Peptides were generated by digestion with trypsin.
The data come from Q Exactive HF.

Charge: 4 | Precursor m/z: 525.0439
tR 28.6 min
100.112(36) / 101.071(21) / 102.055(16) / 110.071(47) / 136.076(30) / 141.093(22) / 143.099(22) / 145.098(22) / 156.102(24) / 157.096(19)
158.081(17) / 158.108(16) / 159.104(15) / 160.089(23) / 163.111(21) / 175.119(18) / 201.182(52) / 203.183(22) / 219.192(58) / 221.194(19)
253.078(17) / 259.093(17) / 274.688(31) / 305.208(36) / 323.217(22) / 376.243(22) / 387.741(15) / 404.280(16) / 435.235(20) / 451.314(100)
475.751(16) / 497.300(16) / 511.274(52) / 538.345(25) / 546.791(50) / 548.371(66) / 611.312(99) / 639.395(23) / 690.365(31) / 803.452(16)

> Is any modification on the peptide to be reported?
Yes, list an iTRAQ 8-plex tag on the N-terminus, carbamidomethylation on C3 and an iTRAQ 8-plex tag on K13.

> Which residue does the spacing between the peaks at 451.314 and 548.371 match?
Observed 97.057, residue mass 97.053, matched to proline (P).

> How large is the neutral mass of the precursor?
From (m/z − 1.00728) × 4 we get 2096.146 Da.

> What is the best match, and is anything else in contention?
* (itraq8)-RSC(cam)ELAAEVTQPK(itraq8) (confidence 0.99)

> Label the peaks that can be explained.
imm Q 101.07
imm E 102.06
y2++ 274.69
y1 451.31
b5++ 475.75
b6++ 511.27
b7++ 546.79
y2 548.37
b8++ 611.31
b3-H2O 690.37

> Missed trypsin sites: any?
n = 1; after R1.

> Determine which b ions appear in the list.
b5, b6, b7 and b8.